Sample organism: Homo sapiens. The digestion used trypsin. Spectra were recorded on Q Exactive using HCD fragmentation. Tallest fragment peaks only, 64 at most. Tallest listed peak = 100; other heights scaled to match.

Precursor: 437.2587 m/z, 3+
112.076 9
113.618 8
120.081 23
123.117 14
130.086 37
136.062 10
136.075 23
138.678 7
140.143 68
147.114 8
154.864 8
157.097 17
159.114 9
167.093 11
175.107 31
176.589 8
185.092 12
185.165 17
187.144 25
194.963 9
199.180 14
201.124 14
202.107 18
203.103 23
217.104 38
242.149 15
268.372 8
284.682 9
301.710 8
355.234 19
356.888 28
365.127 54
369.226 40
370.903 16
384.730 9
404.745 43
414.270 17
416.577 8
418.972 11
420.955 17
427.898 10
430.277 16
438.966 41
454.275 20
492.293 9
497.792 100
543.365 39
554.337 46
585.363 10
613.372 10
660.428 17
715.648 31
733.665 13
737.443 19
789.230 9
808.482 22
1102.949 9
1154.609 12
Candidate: TTISVAH(+57.02)LLAAR
Est. probability: 90%
Chemical formula: C57H100N18O17
Theoretical neutral mass: 1308.7514 Da
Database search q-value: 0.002
From protein: Protein FAM98A (FAM98A, Q8NCA5)
Residues whose order the peaks leave open: L9-R12
Ions assigned: y4 430.277, y5 543.365, y6 737.443, y6++ 369.226, y7 808.482, y7++ 404.745, y8++ 454.275, y9++ 497.792, y10++ 554.337, b2 203.103, b2-H2O 185.092, a2 175.107, internal-AH(+57.02)LL 492.293